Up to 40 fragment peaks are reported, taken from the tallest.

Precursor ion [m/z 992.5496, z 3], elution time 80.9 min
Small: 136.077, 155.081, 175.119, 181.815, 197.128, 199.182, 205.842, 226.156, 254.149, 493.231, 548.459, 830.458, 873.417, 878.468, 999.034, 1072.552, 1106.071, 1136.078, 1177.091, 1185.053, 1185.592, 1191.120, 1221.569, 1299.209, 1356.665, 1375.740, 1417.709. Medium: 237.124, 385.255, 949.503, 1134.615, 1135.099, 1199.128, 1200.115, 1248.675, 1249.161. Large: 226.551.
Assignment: LLGPVVEGTIVPNGTRVPGTNYQLDPIR, probable
Calculated monoisotopic mass: 2974.6240 Da
Precursor error: +1.0 ppm
Share of listed intensity explained: 27%
Cleavages seen: 7 of 27
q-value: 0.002
Measured neutral mass: 2974.627 Da
Residues the ladder does not order: L1-V5, G8-I10, P12-D25, P26-I27
Fragment assignments:
175.119	y1
385.255	y3
949.503	y17²⁺
999.034	y18²⁺
1134.615	y21²⁺
1199.128	y22²⁺
1248.675	y23²⁺
199.182	a2
254.149	GPV internal
136.077	imm(Y)

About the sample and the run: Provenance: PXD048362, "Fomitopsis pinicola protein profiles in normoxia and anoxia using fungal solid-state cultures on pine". The biological source of the sample is Fomitopsis pinicola. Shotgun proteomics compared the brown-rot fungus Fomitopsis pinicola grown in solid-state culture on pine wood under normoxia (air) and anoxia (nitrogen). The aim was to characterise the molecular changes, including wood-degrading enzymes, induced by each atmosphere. Enzyme: trypsin. Run on Orbitrap Exploris 480.